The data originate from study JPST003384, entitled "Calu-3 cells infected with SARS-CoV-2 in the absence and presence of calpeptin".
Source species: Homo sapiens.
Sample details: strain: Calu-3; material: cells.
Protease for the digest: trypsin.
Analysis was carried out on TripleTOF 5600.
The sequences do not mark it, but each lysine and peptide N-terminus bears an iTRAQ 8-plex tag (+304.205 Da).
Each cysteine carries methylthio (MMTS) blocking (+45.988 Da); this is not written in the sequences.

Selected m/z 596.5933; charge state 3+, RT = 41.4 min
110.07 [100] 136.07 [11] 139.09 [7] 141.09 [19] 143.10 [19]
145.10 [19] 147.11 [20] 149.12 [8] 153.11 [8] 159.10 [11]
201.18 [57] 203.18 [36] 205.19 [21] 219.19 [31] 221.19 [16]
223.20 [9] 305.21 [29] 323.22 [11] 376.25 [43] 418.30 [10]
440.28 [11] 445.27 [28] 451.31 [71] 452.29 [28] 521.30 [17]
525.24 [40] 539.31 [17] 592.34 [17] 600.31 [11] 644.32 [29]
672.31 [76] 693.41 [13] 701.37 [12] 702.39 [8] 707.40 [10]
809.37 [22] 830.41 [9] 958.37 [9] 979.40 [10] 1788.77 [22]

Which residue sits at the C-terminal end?
Residue: lysine (K).

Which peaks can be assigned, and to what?
m/z 451.31: y1 +K
m/z 600.31: y2 +C
m/z 701.37: y3 +T
m/z 830.41: y4 +E
m/z 979.40: y5 +C
m/z 376.25: b1 +A
m/z 525.24: b2 +C
m/z 672.31: b3 +F
m/z 809.37: b4 +H
m/z 958.37: b5 +C
m/z 644.32: a3
m/z 110.07: immonium H
m/z 305.21: whole tag

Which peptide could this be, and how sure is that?
ACFHCETCK (very strong)

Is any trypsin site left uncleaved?
Zero missed sites.

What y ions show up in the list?
y1, y2, y3, y4 and y5.

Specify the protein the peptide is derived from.
LIM and SH3 domain protein 1 (LASP1, Q14847), residues 28 to 36.